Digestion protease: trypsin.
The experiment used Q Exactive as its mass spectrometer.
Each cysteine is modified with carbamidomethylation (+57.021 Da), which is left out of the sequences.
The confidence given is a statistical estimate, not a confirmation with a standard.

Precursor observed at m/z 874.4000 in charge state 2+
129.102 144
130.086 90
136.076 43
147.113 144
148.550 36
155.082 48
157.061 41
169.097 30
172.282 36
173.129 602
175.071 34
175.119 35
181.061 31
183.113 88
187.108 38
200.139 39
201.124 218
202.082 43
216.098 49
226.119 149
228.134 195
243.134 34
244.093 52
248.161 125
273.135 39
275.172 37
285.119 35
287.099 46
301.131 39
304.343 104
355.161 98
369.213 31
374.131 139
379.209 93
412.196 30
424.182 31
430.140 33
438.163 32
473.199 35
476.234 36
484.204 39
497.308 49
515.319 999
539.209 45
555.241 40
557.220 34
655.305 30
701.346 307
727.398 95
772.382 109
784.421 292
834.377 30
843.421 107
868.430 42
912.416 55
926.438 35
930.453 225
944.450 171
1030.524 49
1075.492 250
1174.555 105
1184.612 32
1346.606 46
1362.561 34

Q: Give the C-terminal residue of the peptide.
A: K, lysine.

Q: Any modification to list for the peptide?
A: No, there is none to report.

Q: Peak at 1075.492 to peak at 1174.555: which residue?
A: With a residue mass of 99.068, valine (V) matches the gap of 99.063.

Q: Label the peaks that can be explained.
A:
147.113: y(1)
248.161: y(2)
515.319: y(5)
727.398: y(7)
784.421: y(8)
944.450: y(9)
1075.492: y(10)
1174.555: y(11)
1346.606: y(13)
201.124: b(2)
129.102: y(1)-H2O
130.086: y(1)-NH3
497.308: y(5)-H2O
926.438: y(9)-H2O
183.113: b(2)-H2O
557.220: b(6)-NH3
655.305: b(7)-H2O
173.129: a(2)
155.082: GP internal
202.082: SN internal
287.099: NGD internal
369.213: PGLT internal
374.131: SNGD internal
430.140: CGPD internal

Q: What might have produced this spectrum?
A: SISNGDVMCGPDPGLTK
Certainty: very strong, 99%

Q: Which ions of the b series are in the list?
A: b2.

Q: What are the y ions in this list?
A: y1, y2, y5, y7, y8, y9, y10, y11 and y13.

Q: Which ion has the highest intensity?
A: The peak at m/z 515.319 is y(5): the last 5 residues (PGLTK), charge 1+.

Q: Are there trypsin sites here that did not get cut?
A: Zero missed sites.